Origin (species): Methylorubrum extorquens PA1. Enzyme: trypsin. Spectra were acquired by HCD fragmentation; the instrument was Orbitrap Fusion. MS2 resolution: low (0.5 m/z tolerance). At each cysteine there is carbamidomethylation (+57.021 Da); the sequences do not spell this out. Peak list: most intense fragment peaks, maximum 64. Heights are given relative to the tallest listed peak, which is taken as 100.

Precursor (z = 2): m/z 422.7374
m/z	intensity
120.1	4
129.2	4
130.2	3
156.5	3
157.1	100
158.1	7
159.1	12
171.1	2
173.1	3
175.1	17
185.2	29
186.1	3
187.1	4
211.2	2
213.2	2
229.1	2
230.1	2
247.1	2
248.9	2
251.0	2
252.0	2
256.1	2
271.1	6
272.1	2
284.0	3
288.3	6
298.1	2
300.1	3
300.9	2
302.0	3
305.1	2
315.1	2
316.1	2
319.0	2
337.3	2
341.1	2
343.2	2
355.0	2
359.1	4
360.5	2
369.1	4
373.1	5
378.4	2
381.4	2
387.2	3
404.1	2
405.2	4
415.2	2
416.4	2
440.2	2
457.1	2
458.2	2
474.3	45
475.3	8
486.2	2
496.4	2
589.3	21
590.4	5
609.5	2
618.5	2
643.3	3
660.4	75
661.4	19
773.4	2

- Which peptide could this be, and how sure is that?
  ALADWLR
Confidence: 0.99
Other candidates: none close

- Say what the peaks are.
  a2 or y1-H2O 157.1 | Imm-W 159.1 | y1 175.1 | b2 185.2 | y2 288.3 | y3 474.3 | y3 M+1 475.3 | y4 589.3 | y4 M+1 590.4 | y5-NH3 643.3 | y5 660.4 | y5 M+1 661.4

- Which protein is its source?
  GAF domain-containing protein (KEC54_22925, A0AAX3WCP7), residues 535 to 541 (not unique: other genes encoding it, 1).

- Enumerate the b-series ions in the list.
  b2.

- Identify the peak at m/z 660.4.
  The ion observed at m/z 660.4 is y5. It represents the last 5 residues (ADWLR), charge 1+.

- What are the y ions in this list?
  y1, y2, y3, y4 and y5.